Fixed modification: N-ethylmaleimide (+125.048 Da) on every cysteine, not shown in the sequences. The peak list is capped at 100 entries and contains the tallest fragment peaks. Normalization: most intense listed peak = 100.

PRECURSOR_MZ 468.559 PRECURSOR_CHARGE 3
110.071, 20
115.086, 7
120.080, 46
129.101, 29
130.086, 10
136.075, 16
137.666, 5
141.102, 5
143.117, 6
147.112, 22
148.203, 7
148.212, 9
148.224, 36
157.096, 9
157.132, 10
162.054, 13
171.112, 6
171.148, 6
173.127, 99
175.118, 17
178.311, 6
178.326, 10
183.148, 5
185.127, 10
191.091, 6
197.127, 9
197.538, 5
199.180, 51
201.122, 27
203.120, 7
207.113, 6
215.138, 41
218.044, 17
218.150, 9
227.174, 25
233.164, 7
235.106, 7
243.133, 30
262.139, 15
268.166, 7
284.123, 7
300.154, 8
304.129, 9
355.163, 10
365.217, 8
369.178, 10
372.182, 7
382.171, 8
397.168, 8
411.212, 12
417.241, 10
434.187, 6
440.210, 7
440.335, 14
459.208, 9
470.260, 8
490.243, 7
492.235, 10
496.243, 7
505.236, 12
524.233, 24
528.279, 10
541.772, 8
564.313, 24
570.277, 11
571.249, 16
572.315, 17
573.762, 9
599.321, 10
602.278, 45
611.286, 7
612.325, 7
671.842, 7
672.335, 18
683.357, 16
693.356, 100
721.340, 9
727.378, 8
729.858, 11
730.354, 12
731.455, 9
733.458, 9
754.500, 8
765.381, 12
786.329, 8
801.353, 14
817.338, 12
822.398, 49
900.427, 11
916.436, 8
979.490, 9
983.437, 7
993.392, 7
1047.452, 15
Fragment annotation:
ion	m/z
y1	147.112
y2	262.139
y4	434.187
y5	571.249
y7	801.353
y8	900.427
y9	1047.452
y9(2+)	524.233
y10(2+)	573.762
y11(2+)	602.278
b2	201.122
y1-H2O	129.101
y1-NH3	130.086
y9-CH4SO(2+)	492.235
y11-CH4SO(2+)	570.277
a2	173.127
internal GVM[Oxidation]	304.129
imm. H	110.071
Suggested sequence: SLGVM[Oxidation]VMVHGDDK
Confidence in the match: 95%
Modifications: oxidation on M5
Formula: C58H98N16O20S2
Bonds covered: 9 of 12
Residues whose order the peaks leave open: S1-L2, M7-V8, G10-D11

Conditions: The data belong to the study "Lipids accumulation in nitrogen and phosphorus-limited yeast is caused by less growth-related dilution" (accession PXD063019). The study covers Yarrowia lipolytica and Rhodotorula toruloides. Conditions of this sample: strain: IFO0880; material: cells; method: label-free data-dependent acquisition, Orbitrap Fusion Lumos. Proteins were subjected to digestion with trypsin. Fragmentation technique: HCD.